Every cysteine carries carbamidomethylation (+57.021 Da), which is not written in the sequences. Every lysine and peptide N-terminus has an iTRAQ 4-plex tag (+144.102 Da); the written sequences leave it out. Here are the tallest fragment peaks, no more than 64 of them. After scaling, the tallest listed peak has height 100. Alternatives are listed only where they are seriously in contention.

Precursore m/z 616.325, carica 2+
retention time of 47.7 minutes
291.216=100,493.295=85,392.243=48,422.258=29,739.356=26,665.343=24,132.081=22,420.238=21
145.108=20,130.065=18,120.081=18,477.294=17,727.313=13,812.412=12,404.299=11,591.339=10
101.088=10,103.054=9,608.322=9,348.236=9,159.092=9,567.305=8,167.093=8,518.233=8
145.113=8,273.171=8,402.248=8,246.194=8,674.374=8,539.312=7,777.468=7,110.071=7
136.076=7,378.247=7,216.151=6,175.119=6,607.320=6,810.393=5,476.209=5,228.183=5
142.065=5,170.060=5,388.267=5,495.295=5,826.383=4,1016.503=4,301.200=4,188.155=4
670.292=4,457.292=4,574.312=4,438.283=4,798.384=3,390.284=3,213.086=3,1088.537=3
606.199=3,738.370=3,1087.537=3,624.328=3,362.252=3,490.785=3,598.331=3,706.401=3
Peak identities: y1 +K (291.216), y2 +M (422.258), y3 +A (493.295), y4 +D (608.322), y5 +G (665.343), y6 +F (812.412), y8 +GF (1016.503), b2 +AG (273.171), b3 +F (420.238), b4 +F (567.305), b5 +G (624.328), b6 +D (739.356), b7 +A (810.393), a1 (188.155), a3 (392.243), a4 (539.312), precursor-H2O 2+ (607.320), Imm-F (120.081)
Possible identities:
1. AGFFGDAMK, 99%
Mods: only the fixed ones | Formula: C51[13C]6H86N12[15N]2O14S | Theoretical neutral mass: 1230.6311 Da | Cleavages seen: 8 of 8 | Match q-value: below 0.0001 | From protein: Basement membrane-specific heparan sulfate proteoglycan core protein (HSPG2, P98160) | Organism: Homo sapiens | Precursor neutral mass: 1230.635 Da

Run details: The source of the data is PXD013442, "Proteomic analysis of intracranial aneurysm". Organism(s): Homo sapiens. Sample conditions: material: brain vessel tissue; groups in itraq mix: control and three intracranial aneurysm subgroups (pooled). The peptides result from digestion with trypsin. Instrument used: LTQ Orbitrap. Fragmentation used: HCD.